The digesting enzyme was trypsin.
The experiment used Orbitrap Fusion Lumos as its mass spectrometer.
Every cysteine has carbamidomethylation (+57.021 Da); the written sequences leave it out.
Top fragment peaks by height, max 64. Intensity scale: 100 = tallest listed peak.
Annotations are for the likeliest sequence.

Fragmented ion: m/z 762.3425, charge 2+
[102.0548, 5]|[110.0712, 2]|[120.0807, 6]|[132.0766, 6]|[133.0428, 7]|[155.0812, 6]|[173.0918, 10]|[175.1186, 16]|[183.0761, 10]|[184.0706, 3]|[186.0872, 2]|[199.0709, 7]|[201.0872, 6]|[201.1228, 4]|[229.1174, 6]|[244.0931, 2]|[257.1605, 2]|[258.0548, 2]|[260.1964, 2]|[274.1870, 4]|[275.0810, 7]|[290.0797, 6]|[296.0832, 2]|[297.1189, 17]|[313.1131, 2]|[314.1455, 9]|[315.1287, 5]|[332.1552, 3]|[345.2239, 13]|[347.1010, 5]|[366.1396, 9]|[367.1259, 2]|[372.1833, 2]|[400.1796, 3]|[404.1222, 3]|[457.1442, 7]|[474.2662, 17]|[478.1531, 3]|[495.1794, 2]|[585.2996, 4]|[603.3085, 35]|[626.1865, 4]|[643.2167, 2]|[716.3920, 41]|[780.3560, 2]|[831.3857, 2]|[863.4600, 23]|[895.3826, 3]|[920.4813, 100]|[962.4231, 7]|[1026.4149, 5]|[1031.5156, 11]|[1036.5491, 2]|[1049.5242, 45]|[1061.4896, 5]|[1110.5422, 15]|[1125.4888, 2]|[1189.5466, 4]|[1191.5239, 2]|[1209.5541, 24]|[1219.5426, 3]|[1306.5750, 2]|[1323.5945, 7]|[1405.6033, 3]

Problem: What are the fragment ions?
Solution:
ion	m/z
y8	920.4813
y9	1049.5242
y6	716.3920
y5	603.3085
y10	1209.5541
y7	863.4600
y4	474.2662
b3-H2O	297.1189
y1	175.1186
y3	345.2239
y9-H2O	1031.5156
b2-H2O	183.0761
a2	173.0918
y11	1323.5945
Imm-C(cam)	133.0428
internal-NC	275.0810
b4-H2O	457.1442
internal-CE	290.0797
b2	201.0872
Imm-F	120.0807
b3	315.1287
internal-CEG	347.1010
a1	102.0548
y5-H2O	585.2996
y2	274.1870
internal-NCE	404.1222
y11-NH3	1306.5750
internal-AN	186.0872
y2-NH3	257.1605
b6-H2O	643.2167

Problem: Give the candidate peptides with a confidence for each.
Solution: EANCEGFIEEAVR, probability 99%

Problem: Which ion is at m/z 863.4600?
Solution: m/z 863.4600 is y7: the last 7 residues (FIEEAVR), charge 1+.

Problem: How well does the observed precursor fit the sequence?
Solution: The mass error is -1.2 ppm, as the calculated m/z is 762.3434.

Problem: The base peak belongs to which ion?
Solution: The signal at m/z 920.4813 corresponds to y8, namely the last 8 residues (GFIEEAVR), charge 1+.